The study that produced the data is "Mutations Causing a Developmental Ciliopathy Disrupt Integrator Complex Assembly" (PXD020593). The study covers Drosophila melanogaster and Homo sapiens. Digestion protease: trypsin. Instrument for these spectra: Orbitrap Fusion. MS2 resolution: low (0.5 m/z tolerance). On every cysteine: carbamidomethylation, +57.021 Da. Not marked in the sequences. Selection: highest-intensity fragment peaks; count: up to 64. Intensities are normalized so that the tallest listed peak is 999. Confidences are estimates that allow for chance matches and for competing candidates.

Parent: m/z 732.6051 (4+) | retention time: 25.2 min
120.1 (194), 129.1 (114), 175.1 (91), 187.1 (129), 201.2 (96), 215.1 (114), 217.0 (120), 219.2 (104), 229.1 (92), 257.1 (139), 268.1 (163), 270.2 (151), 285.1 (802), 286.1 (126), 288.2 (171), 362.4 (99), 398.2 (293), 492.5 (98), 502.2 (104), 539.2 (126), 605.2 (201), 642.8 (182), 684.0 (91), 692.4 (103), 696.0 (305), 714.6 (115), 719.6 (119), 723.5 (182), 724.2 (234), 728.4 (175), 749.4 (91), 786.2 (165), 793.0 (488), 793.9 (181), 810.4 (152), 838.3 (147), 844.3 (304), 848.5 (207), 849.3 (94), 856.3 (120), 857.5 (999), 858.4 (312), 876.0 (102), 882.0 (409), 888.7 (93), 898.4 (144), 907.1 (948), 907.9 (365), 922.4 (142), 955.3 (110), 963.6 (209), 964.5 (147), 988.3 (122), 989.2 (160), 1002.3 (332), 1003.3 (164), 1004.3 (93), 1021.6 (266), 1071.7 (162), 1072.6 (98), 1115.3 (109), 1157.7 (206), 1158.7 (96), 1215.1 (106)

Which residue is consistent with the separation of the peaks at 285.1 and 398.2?
Subtraction gives 113.1, which matches the residue mass of leucine or isoleucine (L/I) (113.1).

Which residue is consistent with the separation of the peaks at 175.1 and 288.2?
Measured gap 113.1 versus residue mass 113.1: a match to leucine or isoleucine (L/I).

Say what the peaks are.
175.1 y1, 288.2 y2, 539.2 y4, 724.2 y6, 749.4 y12(2+), 793.0 y13(2+), 857.5 y14(2+), 907.1 y15(2+), 963.6 y16(2+), 1071.7 y18(2+), 1157.7 y20(2+), 1215.1 y21(2+), 844.3 y22(3+), 882.0 y23(3+), 285.1 b2, 398.2 b3, 786.2 b7, 1002.3 b9, 1115.3 b10, 848.5 y14-H2O(2+), 257.1 a2, 270.2 y4(2+) or y2-H2O, 120.1 immonium F, 1003.3 b9 isotope

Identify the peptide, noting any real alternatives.
FHLTDGDTDIVESLMRDEEGKHNLR (firm, 99%)

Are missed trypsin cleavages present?
2 in total, after R16 and K21.

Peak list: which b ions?
b2, b3, b7, b9 and b10.